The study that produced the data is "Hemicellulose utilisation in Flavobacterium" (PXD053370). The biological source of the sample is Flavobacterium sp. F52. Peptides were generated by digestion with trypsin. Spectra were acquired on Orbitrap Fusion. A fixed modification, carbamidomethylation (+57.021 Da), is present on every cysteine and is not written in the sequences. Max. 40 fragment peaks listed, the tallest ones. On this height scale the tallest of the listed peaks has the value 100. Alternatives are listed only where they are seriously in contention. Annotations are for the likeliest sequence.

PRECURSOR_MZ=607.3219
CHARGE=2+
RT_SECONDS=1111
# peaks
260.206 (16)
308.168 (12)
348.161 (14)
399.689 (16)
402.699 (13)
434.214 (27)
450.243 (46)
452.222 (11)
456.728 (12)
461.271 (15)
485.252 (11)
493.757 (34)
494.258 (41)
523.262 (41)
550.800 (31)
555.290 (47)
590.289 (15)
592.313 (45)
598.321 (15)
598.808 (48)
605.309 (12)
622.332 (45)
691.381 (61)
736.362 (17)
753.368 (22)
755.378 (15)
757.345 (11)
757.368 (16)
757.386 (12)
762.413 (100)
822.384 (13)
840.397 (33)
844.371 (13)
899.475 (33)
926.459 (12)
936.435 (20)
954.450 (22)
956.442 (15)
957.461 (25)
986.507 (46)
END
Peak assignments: 461.27 is y4, 592.31 is y5, 691.38 is y6, 762.41 is y7, 899.48 is y8, 450.24 is y8 2+, 986.51 is y9, 493.76 is y9 2+, 452.22 is b4, 523.26 is b5, 622.33 is b6, 753.37 is b7, 840.40 is b8, 954.45 is b9, 485.25 is y9-NH3 2+, 434.21 is b4-H2O, 605.31 is b6-NH3, 822.38 is b8-H2O, 936.44 is b9-H2O, 598.32 is prec-H2O 2+, 598.81 is prec-NH3 2+, 494.26 is y9 2+ M+1
Possible identities:
  NLSHAVMSNIK (prob. 0.99)
Mass error: +0.6 ppm
Matched intensity: 71%
Cleavages seen: 8 of 10
Precursor neutral mass: 1212.629 Da
Residues the ladder does not order: N1-L2, I10-K11